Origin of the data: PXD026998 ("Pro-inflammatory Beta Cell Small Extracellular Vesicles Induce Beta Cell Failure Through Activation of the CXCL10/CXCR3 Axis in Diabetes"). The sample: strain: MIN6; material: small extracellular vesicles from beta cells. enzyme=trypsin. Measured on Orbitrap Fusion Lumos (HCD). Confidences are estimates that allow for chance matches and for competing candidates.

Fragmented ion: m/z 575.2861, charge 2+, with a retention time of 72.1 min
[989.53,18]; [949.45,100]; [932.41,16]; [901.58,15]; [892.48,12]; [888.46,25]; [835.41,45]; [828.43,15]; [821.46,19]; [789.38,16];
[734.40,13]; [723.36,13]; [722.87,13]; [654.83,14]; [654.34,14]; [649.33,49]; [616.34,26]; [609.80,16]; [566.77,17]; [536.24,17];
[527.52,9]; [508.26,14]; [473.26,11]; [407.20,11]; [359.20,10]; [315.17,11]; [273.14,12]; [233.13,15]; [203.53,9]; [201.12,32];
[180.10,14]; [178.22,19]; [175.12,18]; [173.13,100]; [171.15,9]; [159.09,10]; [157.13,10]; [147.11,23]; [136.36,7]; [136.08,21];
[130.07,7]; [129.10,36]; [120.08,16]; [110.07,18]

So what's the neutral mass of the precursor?
1148.558 Da; that is (m/z − 1.00728) times 2.

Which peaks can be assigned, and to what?
147.11 (y1), 407.20 (y3), 536.24 (y4), 649.33 (y5), 835.41 (y6), 949.45 (y7), 201.12 (b2), 315.17 (b3), 129.10 (y1-H2O), 932.41 (y7-NH3), 173.13 (a2), 566.77 (precursor-NH3++), 159.09 (imm(W))

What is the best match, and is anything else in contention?
SLNWLEMEK (99%)

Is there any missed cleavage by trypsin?
No site was missed.

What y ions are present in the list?
y1, y3, y4, y5, y6 and y7.

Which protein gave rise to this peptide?
Proteasome assembly chaperone 2 (Psmg2, Q9EST4), residues 157 to 165.